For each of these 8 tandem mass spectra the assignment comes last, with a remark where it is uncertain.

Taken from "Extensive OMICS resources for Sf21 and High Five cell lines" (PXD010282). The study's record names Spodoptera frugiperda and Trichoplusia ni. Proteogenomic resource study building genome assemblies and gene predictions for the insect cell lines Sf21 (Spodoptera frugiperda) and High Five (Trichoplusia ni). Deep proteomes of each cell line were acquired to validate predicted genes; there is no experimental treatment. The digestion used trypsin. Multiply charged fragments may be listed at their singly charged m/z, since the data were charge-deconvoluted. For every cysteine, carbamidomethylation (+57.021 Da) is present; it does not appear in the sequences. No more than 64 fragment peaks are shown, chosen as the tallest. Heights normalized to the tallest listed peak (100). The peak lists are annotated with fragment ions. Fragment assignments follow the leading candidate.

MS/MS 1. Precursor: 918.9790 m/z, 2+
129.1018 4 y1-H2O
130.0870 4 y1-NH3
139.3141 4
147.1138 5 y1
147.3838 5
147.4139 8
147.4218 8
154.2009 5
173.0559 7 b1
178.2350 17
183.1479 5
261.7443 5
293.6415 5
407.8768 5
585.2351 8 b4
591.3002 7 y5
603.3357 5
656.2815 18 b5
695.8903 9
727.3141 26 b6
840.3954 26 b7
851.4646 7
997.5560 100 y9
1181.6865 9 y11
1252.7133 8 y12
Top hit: [+43.0058]-EFQHAALPPVLSDLEK - 40%
Neutral mass: 1835.943 Da

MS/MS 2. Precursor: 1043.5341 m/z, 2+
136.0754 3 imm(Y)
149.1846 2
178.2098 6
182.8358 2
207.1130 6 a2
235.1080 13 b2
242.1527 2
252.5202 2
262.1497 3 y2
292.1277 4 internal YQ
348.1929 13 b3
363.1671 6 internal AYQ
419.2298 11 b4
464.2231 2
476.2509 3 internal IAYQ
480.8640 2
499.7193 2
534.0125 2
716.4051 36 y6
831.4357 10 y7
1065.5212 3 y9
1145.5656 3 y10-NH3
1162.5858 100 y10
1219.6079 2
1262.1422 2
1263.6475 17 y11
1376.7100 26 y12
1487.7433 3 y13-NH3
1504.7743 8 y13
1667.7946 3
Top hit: SFIAYQLTPSFN[+0.9840]NIQVSR - 95%
Matched intensity: 91%
Neutral mass: 2085.054 Da

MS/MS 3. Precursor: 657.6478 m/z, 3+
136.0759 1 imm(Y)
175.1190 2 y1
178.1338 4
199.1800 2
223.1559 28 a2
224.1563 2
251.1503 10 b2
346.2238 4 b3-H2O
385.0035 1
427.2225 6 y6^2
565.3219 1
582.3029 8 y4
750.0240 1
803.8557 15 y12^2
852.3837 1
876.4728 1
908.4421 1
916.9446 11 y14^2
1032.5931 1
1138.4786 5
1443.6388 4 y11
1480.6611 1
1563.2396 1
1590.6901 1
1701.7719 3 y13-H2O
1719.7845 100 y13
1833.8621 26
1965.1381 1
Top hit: HIIYTNMEDRDMYLR as its M+1 isotope - 99%
Matched intensity: 79%
Neutral mass: 1969.922 Da (M+1 peak)

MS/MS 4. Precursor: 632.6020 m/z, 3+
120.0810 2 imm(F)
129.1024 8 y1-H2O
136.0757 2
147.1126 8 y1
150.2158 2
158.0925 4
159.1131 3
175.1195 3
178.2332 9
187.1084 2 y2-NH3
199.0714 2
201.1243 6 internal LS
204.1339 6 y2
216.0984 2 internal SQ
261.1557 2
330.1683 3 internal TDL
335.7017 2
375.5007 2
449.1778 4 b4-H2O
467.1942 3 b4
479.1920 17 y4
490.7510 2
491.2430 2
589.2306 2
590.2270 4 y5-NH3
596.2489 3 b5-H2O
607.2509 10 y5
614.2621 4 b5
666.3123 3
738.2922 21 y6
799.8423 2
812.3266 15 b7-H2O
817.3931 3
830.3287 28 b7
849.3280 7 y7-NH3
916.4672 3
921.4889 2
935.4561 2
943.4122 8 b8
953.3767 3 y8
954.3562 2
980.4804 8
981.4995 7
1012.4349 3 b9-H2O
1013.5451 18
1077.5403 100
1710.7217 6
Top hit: EAEHFTDLSQMQCN[+0.9840]GK - 99%
Matched intensity: 46%
Neutral mass: 1894.784 Da

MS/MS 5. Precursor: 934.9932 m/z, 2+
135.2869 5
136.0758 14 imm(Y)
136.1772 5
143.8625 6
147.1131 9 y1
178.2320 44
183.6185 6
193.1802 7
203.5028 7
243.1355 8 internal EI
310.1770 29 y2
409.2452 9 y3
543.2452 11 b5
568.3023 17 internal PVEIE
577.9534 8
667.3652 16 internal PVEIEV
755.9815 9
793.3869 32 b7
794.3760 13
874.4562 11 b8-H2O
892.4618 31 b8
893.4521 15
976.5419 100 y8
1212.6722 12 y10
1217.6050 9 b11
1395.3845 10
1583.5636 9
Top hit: EGLQDIHVPVEIEVYK as its M+1 isotope - 99%
Matched intensity: 68%
Neutral mass: 1867.972 Da (M+1 peak)

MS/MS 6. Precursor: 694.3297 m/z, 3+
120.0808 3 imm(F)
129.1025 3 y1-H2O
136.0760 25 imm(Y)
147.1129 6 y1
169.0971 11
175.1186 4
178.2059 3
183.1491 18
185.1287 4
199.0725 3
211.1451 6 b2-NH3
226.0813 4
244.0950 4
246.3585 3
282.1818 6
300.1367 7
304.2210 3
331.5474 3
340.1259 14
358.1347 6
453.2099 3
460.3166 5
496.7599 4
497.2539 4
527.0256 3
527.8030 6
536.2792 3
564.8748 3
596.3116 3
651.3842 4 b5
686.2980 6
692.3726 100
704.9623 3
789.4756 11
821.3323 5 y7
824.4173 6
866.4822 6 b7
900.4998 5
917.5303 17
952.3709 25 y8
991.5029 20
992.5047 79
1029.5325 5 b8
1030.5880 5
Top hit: KVFLYTNYVMSDNQDDK as its M+1 isotope - 90%
Matched intensity: 19%
Neutral mass: 2079.967 Da (M+1 peak)

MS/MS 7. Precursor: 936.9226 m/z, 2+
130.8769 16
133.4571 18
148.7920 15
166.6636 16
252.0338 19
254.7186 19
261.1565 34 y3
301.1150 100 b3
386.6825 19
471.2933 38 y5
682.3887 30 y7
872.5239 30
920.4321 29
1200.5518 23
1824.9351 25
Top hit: NGEICVNENCPNPLGGK as its M+1 isotope - 90%
Matched intensity: 47%
Neutral mass: 1871.831 Da (M+1 peak)

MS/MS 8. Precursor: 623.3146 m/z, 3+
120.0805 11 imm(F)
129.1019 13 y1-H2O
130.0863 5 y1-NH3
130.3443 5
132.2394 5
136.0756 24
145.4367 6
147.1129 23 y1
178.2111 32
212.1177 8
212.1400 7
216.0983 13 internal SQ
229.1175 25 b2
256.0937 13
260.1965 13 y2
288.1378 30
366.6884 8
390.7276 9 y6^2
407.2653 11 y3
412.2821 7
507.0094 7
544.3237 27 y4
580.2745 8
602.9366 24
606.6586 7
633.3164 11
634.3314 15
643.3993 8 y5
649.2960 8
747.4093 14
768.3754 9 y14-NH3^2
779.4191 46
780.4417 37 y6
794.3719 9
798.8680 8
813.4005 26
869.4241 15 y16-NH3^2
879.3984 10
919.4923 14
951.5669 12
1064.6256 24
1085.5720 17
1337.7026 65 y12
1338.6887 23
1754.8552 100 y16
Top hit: IN[+0.9840]SSQSANDGLHVHFLK - 90%
Matched intensity: 47%
Neutral mass: 1866.922 Da